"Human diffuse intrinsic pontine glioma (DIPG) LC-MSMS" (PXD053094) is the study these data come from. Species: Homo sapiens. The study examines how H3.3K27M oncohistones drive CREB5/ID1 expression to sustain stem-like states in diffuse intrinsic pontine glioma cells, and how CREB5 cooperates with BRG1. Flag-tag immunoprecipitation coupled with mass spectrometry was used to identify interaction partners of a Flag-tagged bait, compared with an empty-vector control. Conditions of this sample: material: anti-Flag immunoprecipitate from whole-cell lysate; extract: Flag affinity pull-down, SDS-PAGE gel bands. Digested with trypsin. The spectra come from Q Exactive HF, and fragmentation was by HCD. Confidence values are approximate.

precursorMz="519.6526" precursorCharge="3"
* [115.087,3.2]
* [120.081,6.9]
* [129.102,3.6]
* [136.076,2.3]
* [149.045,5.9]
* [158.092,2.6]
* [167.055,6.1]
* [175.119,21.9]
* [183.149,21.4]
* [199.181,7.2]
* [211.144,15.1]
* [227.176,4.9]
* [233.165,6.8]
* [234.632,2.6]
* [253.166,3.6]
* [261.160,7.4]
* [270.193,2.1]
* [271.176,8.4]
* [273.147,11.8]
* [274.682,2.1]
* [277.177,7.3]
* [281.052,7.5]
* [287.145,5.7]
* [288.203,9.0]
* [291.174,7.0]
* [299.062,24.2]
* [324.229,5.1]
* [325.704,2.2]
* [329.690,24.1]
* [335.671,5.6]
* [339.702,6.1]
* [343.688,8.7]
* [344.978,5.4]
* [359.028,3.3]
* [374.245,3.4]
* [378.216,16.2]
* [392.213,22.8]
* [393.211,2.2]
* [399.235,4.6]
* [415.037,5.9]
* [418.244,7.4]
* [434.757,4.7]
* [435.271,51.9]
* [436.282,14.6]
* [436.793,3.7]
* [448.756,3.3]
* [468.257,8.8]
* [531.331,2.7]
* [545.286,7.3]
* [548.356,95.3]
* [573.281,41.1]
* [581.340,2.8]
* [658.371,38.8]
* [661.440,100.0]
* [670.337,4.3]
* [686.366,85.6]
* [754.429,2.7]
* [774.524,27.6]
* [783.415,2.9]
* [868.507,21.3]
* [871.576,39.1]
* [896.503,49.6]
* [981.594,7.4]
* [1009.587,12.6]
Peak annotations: 175.119 = y1+, 288.203 = y2+, 435.271 = y3+, 548.356 = y4+, 274.682 = y4++, 661.440 = y5+, 774.524 = y6+, 871.576 = y7+, 270.193 = b2+, 399.235 = b3+, 573.281 = b4+, 287.145 = b4++, 686.366 = b5+, 343.688 = b5++, 783.415 = b6+, 392.213 = b6++, 896.503 = b7+, 448.756 = b7++, 1009.587 = b8+, 158.092 = y1-NH3+, 271.176 = y2-NH3+, 418.244 = y3-NH3+, 531.331 = y4-NH3+, 253.166 = b2-NH3+, 545.286 = a4+, 658.371 = a5+, 868.507 = a7+, 981.594 = a8+, 183.149 = int. LP-CO, 199.181 = int. LI-CO, 211.144 = int. LP, 227.176 = int. LI, 233.165 = int. IF-CO, 261.160 = int. IF, 324.229 = int. LPL, 374.245 = int. IIF, 120.081 = imm(F)
Peptide call: LREC(+71.04)LPLIIFLR
Confidence: 90%
Competing matches: none
PTMs: propionamide on C4
Theoretical neutral mass: 1555.9272 Da
Explained intensity: 80%
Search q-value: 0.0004
From protein: Small ribosomal subunit protein eS4, X isoform (RPS4X, P62701)
Protein positions: 38-49
Order not shown by the fragments: L1-R2